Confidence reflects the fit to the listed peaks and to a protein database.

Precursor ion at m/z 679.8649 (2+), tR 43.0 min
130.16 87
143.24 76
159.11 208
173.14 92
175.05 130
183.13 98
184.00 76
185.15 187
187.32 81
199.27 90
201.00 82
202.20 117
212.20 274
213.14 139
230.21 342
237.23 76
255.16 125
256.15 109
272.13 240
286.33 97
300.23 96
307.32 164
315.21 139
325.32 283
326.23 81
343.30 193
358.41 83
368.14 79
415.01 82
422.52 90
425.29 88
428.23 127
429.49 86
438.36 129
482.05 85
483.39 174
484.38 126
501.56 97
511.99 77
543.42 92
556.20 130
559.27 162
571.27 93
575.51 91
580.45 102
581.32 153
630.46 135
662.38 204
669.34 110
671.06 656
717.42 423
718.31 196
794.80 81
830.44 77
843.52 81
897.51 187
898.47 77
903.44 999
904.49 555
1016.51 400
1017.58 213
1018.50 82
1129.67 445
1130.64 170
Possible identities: {"QTLLWSATWPR": "99%"}
PTMs: none; Formula: C64H95N17O16; Calculated monoisotopic mass: 1357.7143 Da; Precursor error: +0.7 ppm; Explained intensity: 61%; Bonds covered: 8 of 10; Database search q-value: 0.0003; Measured neutral mass: 1357.715 Da; Residues whose order the peaks leave open: Q1-T2, T8-W9
Peak labels: 175.05 [y1], 272.13 [y2], 559.27 [y4], 630.46 [y5], 717.42 [y6], 903.44 [y7], 1016.51 [y8], 1129.67 [y9], 230.21 [b2], 343.30 [b3], 255.16 [y2-NH3], 212.20 [b2-H2O], 325.32 [b3-H2O], 438.36 [b4-H2O], 202.20 [a2], 315.21 [a3], 428.23 [a4], 671.06 [p-H2O++], 159.11 [imm. W], 718.31 [y6 M+1], 904.49 [y7 M+1], 1017.58 [y8 M+1], 1130.64 [y9 M+1]

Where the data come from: The analysed material came from Arabidopsis thaliana. Recorded for this sample: treatment: CLE45 peptide; material: seedlings; dose: 20 nM; time: 2 h treatment; extract: anti-GFP immunoprecipitate, MAKR5 gel band 60-100 kDa. The proteins had been digested by trypsin. Mass spectrometer: Orbitrap Fusion. MS2 resolution: low (0.5 m/z tolerance).